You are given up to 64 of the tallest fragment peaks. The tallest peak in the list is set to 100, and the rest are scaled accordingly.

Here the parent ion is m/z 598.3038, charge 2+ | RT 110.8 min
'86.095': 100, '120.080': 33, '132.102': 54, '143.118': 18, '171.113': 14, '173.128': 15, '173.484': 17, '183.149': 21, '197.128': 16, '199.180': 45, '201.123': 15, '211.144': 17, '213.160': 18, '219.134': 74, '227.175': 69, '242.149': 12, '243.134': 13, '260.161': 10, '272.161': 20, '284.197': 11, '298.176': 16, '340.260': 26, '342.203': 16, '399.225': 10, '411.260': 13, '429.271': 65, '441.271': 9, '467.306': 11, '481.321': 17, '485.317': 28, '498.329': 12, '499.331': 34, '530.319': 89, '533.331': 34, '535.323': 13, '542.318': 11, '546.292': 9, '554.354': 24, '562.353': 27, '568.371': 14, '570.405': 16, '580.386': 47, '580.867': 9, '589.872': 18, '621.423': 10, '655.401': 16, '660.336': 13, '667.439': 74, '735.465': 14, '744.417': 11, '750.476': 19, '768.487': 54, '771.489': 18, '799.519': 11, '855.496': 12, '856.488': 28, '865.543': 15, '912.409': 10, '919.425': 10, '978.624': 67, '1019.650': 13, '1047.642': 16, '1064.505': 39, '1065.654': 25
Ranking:
#1 GLLDFNFEQL (0.99)
Modifications: none
Formula: C56H82N12O17
Bonds covered: 7 of 9
Protein match: Zinc finger protein 106 (ZNF106, Q9H2Y7)
Measured neutral mass: 1194.593 Da
Order not shown by the fragments: G1-L2, F7-E8
Labelled peaks: {"immonium L/I": 86.095, "immonium F": 120.080, "y1+": 132.102, "a2+": 143.118, "b2+": 171.113, "y2-H2O+": 242.149, "y2-NH3+": 243.134, "y2+": 260.161, "b3+": 284.197, "internal-LLD": 342.203, "b4+": 399.225, "b5+": 546.292, "b6+": 660.336, "y7+": 912.409, "b8-NH3+": 919.425, "b9+": 1064.505}

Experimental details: The sample derives from Homo sapiens. The study characterises the HLA class I immunopeptidome of an Ewing sarcoma cell line expressing HLA-A*02:01 to find presented epitopes of the tumour-associated antigen LOXHD1. Cells were analysed before and after interferon gamma exposure, and the eluted peptides were fractionated into pools before LC-MS. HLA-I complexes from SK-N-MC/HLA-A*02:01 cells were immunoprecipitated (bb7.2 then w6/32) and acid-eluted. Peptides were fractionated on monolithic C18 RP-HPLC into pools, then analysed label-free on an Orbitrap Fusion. Sample conditions: run type: fraction series; strain: SK-N-MC expressing HLA-A*02:01; material: cells; health: Ewing sarcoma; treatment: untreated; extract: HLA class I peptides (bb7.2 immunoprecipitation); fraction: 9. A protease was not used on the sample before the peptides were measured. Mass spectrometer used: Orbitrap Fusion.